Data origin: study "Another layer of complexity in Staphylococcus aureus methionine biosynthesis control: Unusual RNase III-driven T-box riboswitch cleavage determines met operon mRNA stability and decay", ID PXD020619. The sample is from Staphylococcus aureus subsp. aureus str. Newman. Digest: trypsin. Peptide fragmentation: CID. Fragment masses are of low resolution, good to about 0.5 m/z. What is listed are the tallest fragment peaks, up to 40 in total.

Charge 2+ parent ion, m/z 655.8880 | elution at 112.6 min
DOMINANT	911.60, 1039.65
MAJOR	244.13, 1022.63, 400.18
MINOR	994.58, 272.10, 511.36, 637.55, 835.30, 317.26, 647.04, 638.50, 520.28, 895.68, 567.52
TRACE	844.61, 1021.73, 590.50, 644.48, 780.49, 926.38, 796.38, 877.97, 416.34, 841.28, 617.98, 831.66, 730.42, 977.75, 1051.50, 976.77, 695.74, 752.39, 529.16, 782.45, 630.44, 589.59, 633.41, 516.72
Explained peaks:
* 317.26 = y3 +GKI
* 416.34 = y4 +V
* 644.48 = y6 +DL
* 911.60 = y9 +PGL
* 1039.65 = y10 +Q
* 520.28 = y10^2+
* 272.10 = b2 +(cam)-TL
* 400.18 = b3 +Q
* 782.45 = b7
* 994.58 = b9 +LV
* 1051.50 = b10 +G
* 1021.73 = y10-H2O
* 1022.63 = y10-NH3
* 244.13 = a2
* 647.04 = p-H2O^2+
Shortlist:
1. (cam)-TLQPGLDLVGKI (60%)
2. another sequence or form (40%)
Neutral mass: 1309.761 Da